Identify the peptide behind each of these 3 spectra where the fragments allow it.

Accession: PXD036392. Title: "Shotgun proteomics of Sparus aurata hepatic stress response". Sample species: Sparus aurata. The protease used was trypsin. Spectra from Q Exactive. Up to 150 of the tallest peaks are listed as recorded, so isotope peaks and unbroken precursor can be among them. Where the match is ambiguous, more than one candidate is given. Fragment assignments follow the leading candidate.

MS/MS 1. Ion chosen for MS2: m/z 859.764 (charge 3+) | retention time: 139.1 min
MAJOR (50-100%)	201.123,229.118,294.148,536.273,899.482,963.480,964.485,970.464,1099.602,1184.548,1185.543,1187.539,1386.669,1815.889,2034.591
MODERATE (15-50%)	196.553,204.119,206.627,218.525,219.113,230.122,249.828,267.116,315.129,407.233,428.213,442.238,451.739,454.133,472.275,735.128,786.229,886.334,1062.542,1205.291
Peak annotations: 201.123 a2, 204.119 y3++, 229.118 b2, 294.148 y2, 315.129 internal NEA, 407.233 y3, 428.213 internal NEAI, 472.275 y4-CH4SO, 536.273 y4, 899.482 y8-CH4SO, 963.480 y8, 964.485 y8 isotope, 970.464 b8, 1062.542 y9, 1184.548 b10-H2O, 1185.543 b10-H2O isotope, 1386.669 b12
Putative IDs:
- LDEFITHNMTLAQVNEAIELM(ox)K as its M+1 isotope - 90%
PTMs: oxidation on M21
Protein match: Alcohol dehydrogenase 1 (LOC115566466, A0A671WN04)
Species: Sparus aurata

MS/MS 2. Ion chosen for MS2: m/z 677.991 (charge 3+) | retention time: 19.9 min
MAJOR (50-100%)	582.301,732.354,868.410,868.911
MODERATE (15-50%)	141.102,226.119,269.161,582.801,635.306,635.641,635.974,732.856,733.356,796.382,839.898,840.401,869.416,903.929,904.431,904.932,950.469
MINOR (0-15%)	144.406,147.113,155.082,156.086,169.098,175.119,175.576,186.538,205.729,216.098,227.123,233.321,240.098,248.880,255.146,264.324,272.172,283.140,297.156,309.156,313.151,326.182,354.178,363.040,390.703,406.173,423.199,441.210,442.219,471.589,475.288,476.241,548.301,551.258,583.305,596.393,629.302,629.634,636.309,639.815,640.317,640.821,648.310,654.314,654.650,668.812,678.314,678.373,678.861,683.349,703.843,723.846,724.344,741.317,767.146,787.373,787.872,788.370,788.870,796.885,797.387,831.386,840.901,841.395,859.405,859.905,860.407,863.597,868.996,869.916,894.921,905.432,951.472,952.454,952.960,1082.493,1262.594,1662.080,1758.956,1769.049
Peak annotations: 141.102 internal PA-CO, 155.082 internal GP, 169.098 internal PA, 175.119 y1, 216.098 internal SQ, 226.119 b3, 227.123 b3 isotope, 255.146 y2-NH3, 269.161 a4, 272.172 y2, 283.140 internal GPAG, 297.156 b4, 313.151 internal PAGS, 326.182 a5, 354.178 b5, 390.703 y8++, 423.199 b6-H2O, 441.210 b6, 551.258 b7-H2O, 582.301 y12++, 582.801 y12++ isotope, 583.305 y12++ 2nd isotope, 635.306 y20+++, 635.641 y20+++ isotope, 635.974 y20+++ 2nd isotope, 636.309 y20+++ 3rd isotope, 639.815 y13++, 640.317 y13++ isotope, 640.821 y13++ 2nd isotope, 654.314 y21+++, 654.650 y21+++ isotope, 683.349 y7, 703.843 y14++, 723.846 y15-NH3++, 724.344 y15-NH3++ isotope, 732.354 y15++, 732.856 y15++ isotope, 733.356 y15++ 2nd isotope, 787.373 y16-H2O++, 787.872 y16-NH3++, 788.370 y16-NH3++ isotope, 788.870 y16-NH3++ 2nd isotope, 796.382 y16++, 796.885 y16++ isotope, 797.387 y16++ 2nd isotope, 831.386 y17-NH3++, 839.898 y17++, 840.401 y17++ isotope, 840.901 y17++ 2nd isotope, 859.405 y18-H2O++, 859.905 y18-NH3++, 860.407 y18-NH3++ isotope, 868.410 y18++, 868.911 y18++ isotope, 869.416 y18++ 2nd isotope, 869.916 y18++ 3rd isotope, 894.921 y19-H2O++, 903.929 y19++, 904.431 y19++ isotope, 904.932 y19++ 2nd isotope, 905.432 y19++ 3rd isotope, 950.469 y10, 951.472 y10 isotope, 952.454 y20++, 952.960 y20++ isotope, 1082.493 b12
Putative IDs:
- AGPAGSQGQDGRP(ox)GPP(ox)GPSGPR - 65%
- AGPAGSQGQDGRP(ox)GPPGP(ox)SGPR - 10%

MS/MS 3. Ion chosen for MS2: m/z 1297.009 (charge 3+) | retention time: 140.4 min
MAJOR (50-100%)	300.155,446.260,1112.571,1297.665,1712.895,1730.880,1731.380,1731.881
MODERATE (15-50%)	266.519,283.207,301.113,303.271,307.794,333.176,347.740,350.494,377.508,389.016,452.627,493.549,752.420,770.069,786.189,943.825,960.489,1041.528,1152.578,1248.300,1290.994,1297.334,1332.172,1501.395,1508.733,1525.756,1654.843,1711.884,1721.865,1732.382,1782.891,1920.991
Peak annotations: 300.155 b3, 301.113 internal EGN, 333.176 y3, 446.260 y4, 752.420 b7, 960.489 y19++, 1041.528 y10, 1112.571 b10, 1508.733 b14-NH3, 1525.756 b14, 1654.843 y16, 1711.884 y17, 1712.895 y17 isotope, 1721.865 b16, 1782.891 y18
Putative IDs:
- DAIKPNLMQTLEGNPVFVHAGPFANIAHGNSSILADK as its M+2 isotope - 90%
PTMs: none
Protein match: C-1-tetrahydrofolate synthase, cytoplasmic (MTHFD1, A0A671XDP8)
Species: Sparus aurata